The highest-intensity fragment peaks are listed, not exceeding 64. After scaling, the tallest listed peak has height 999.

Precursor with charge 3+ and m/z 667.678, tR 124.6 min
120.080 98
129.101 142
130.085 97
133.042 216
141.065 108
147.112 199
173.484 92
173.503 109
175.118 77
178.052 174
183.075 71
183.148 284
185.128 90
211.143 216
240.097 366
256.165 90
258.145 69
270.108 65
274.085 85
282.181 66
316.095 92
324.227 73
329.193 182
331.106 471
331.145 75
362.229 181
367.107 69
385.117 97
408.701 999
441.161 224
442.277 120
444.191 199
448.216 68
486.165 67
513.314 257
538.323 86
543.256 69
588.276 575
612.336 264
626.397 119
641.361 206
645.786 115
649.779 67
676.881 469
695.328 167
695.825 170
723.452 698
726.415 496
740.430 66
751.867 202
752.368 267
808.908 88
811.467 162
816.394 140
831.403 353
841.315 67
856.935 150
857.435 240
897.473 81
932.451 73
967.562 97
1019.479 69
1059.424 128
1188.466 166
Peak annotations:
* 120.080 = Imm-F
* 133.042 = Imm-C(cam)
* 175.118 = y1
* 185.128 = b2
* 256.165 = b3
* 329.193 = y3
* 362.229 = y7 2+
* 442.277 = y4
* 513.314 = y5
* 626.397 = y6
* 723.452 = y7
Ranking:
* IAAVESC[Carbamidomethyl]FGASGQPLALPGR: 90%
Chemical formula: C87H141N25O27S
Monoisotopic mass: 2000.0149 Da
Intensity explained: 18%
Bond coverage: 8 of 19
Protein: Pleckstrin homology domain-containing family F member 1 (Plekhf1, Q3TB82)
Location: 15-34
Precursor neutral mass: 2000.012 Da
Order not fixed by the main ion series: I1-A2, V4-Q13, P18-G19

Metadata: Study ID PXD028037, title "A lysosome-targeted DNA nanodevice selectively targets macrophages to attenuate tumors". Taxon: Mus musculus. The peptides come from proteins digested with trypsin. Acquired on Orbitrap Fusion Lumos with HCD.